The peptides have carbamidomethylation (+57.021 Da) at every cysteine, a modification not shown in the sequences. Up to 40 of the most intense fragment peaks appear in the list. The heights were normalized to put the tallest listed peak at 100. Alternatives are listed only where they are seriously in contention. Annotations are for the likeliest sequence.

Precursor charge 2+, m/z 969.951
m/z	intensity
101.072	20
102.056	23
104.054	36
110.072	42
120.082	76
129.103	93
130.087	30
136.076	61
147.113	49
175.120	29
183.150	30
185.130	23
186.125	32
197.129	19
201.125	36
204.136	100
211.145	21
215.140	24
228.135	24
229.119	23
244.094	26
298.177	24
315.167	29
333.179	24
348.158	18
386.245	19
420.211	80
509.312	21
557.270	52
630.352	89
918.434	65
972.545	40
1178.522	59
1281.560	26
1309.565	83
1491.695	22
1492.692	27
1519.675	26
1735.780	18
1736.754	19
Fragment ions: {"102.056": "imm(E)", "104.054": "imm(M)", "120.082": "imm(F)", "129.103": "y1-H2O", "130.087": "y1-NH3", "147.113": "y1", "183.150": "int PI-CO", "186.125": "y2-H2O", "201.125": "int IS", "204.136": "y2", "211.145": "int PI", "298.177": "int PIS", "315.167": "y3-H2O", "333.179": "y3", "420.211": "y4", "557.270": "b5", "630.352": "y6", "918.434": "b8", "1178.522": "b10", "1281.560": "a11", "1309.565": "b11", "1735.780": "b15"}
Match: REGVDVFDMEMPISEGK
Conf.: confident
Other contenders: nothing close
PTMs: none
Share of listed intensity explained: 69%
Backbone bonds with an ion: 8 of 16
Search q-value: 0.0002
Protein: Cytochrome c oxidase subunit 4, mitochondrial (COX4, Q5ALV5)
Position in protein: 78-94
Observed mass: 1937.887 Da
Order not shown by the fragments: R1-D5, V6-D8, M9-E10, P12-I13

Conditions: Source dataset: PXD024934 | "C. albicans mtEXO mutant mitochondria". Source species: Candida albicans. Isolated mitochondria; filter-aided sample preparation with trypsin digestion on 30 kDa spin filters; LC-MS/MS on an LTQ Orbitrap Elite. The proteins were cleaved with trypsin. Instrument: LTQ Orbitrap Elite (fragmentation by HCD).